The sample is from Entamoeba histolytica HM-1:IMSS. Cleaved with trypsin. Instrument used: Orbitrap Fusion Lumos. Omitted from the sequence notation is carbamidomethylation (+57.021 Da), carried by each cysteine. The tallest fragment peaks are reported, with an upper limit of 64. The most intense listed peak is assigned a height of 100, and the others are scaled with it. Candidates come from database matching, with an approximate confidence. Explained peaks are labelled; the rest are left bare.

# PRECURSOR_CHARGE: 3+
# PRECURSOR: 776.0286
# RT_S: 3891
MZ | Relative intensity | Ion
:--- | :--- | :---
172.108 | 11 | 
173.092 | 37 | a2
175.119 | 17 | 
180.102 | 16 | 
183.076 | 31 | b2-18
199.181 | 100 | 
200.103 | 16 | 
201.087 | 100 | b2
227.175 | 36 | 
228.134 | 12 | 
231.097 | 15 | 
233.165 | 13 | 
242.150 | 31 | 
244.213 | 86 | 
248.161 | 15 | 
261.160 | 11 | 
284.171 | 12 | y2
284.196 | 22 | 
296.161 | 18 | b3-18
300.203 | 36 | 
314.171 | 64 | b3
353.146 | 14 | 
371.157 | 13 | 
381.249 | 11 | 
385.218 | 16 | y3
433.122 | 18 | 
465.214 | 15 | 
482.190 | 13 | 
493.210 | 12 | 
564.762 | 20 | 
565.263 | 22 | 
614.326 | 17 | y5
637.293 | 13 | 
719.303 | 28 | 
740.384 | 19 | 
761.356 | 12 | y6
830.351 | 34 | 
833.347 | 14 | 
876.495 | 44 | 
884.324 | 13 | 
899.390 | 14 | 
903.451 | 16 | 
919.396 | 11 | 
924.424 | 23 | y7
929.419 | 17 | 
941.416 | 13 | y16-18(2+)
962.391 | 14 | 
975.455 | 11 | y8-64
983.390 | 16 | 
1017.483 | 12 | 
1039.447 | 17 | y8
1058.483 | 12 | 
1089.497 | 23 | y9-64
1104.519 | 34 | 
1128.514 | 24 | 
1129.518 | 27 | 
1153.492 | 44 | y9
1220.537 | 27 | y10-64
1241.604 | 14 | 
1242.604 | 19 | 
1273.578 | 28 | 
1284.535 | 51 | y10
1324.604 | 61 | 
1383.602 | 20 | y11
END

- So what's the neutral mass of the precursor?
  The calculation (m/z − 1.00728) × 3 returns 2325.064 Da.

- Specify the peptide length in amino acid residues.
  Residues: 20.

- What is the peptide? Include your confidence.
  EALIQASTEVMNDYM[Oxidation]TQTHK (high, 99%)

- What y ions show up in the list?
  y2, y3, y5, y6, y7, y8, y9, y10 and y11.

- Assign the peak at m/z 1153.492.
  m/z 1153.492 is assigned as y9, that is, the last 9 residues (NDYMTQTHK), charge 1+.

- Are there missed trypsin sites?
  Missed cleavages: none.

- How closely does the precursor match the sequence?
  theoretical_mz=776.0278; error=+1.0 ppm.